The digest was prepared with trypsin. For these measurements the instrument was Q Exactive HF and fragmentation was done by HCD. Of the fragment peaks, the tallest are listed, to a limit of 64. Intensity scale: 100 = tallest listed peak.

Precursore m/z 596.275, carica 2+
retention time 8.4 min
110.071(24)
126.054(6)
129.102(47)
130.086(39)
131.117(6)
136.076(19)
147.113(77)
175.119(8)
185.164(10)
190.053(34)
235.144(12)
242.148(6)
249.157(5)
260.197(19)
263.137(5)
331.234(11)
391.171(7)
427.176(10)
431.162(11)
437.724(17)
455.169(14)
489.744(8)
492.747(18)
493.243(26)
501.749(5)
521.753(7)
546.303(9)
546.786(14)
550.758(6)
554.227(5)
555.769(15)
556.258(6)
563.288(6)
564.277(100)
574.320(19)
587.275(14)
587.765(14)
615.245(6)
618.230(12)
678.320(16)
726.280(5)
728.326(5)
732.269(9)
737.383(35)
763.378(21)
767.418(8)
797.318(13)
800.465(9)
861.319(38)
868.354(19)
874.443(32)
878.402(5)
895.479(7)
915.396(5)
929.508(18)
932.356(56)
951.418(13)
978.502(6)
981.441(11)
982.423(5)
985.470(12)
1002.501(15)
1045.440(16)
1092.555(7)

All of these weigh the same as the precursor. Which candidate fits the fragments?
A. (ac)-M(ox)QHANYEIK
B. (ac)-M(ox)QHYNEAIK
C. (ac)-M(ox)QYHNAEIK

Chosen: B ((ac)-M(ox)QHYNEAIK).

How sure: 99%
Interpreted peaks: 110.071 -> imm H, 129.102 -> y1-H2O, 130.086 -> y1-NH3, 136.076 -> imm Y, 147.113 -> y1, 190.053 -> b1, 260.197 -> y2, 331.234 -> y3, 391.171 -> b3-CH4SO, 427.176 -> a3, 431.162 -> b6²⁺, 437.724 -> y7²⁺, 455.169 -> b3, 492.747 -> y8-H2O²⁺, 493.243 -> y8-NH3²⁺, 501.749 -> y8²⁺, 564.277 -> parent-CH4SO²⁺, 574.320 -> y5, 587.275 -> parent-H2O²⁺, 587.765 -> parent-NH3²⁺, 618.230 -> b4, 737.383 -> y6, 797.318 -> b6-CH4SO, 861.319 -> b6, 868.354 -> b7-CH4SO, 874.443 -> y7, 932.356 -> b7, 981.441 -> b8-CH4SO, 985.470 -> y8-NH3, 1002.501 -> y8, 1045.440 -> b8